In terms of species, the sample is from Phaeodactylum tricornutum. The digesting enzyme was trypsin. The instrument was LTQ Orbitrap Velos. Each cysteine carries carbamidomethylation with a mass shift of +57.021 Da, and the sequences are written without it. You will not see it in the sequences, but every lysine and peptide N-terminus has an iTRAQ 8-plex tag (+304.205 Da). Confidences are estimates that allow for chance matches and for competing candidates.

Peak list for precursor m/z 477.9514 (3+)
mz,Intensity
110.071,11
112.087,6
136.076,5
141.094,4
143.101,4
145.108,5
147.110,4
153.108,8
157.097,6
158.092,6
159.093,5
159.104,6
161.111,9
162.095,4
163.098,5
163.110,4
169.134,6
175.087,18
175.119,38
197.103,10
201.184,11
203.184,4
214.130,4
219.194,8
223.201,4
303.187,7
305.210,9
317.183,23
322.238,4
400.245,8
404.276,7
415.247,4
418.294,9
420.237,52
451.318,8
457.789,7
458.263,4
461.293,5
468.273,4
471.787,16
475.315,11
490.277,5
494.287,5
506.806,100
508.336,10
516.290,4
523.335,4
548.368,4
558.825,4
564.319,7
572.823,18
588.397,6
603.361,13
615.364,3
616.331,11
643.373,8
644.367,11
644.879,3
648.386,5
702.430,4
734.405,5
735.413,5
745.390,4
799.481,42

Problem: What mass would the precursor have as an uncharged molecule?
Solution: 1430.832 Da, found by subtracting 1.00728 from the m/z and multiplying the difference by 3.

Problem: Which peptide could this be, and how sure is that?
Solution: DGRPVLW[Oxidation]LR
Probability correct: 90%

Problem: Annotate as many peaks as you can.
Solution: 112.087 imm. R-NH3, 158.092 y1-NH3, 159.093 imm. W, 175.119 y1, 214.130 int GR, 305.210 whole tag, 317.183 b3^2, 400.245 y6^2, 415.247 b5^2, 420.237 b1, 471.787 b6^2, 490.277 y3, 506.806 y8^2, 572.823 b7^2, 603.361 y4, 616.331 b3-NH3, 702.430 y5, 799.481 y6

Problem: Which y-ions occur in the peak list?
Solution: y1, y3, y4, y5, y6 and y8.

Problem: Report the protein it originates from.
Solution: CRAL-TRIO domain-containing protein (PTTT1_LOCUS11719, A0A8J9X0J1), residues 144 to 152.